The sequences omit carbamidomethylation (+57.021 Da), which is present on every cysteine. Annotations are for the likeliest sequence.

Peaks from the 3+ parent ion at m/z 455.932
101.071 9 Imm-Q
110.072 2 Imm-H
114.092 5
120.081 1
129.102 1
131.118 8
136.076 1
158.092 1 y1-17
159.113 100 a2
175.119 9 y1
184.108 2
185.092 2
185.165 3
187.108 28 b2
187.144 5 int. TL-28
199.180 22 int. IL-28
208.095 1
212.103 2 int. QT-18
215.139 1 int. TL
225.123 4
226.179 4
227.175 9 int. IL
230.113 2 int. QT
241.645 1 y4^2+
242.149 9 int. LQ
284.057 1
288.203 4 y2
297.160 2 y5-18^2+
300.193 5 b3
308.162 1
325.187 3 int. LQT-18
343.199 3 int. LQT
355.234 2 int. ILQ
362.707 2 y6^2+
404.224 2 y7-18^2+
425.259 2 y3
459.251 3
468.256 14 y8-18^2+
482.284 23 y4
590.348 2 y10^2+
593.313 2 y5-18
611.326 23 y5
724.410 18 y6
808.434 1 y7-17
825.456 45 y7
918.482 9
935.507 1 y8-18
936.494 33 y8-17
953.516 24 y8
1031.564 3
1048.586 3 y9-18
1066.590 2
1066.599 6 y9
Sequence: SVILQTLEGHLR
Reliability: confident
Formula: C60H104N18O18
Theoretical neutral mass: 1364.7776 Da
Matched intensity: 89%
Bonds covered: 10 of 11
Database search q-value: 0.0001
Protein match: Flotillin-2a (flot2a, Q98TZ8)
Protein positions: 101-112
Taxon: Danio rerio
Precursor neutral mass: 1364.774 Da
Order not fixed by the main ion series: S1-V2

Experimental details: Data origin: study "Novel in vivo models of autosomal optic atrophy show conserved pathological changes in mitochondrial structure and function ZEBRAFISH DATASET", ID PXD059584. Origin (species): Danio rerio. The study tests how loss of Opa1, the gene behind autosomal optic atrophy, affects mitochondrial proteins in vivo, using zebrafish opa1 crispant larvae. Heads of opa1 crispant and buffer-injected control larvae at about 123 hours post fertilisation were compared by label-free proteomics. Conditions of this sample: material: larval heads. Proteolysis was carried out with trypsin. The experiment used Q Exactive as its mass spectrometer. Fragments with a clear isotope pattern were recalculated as singly charged ions.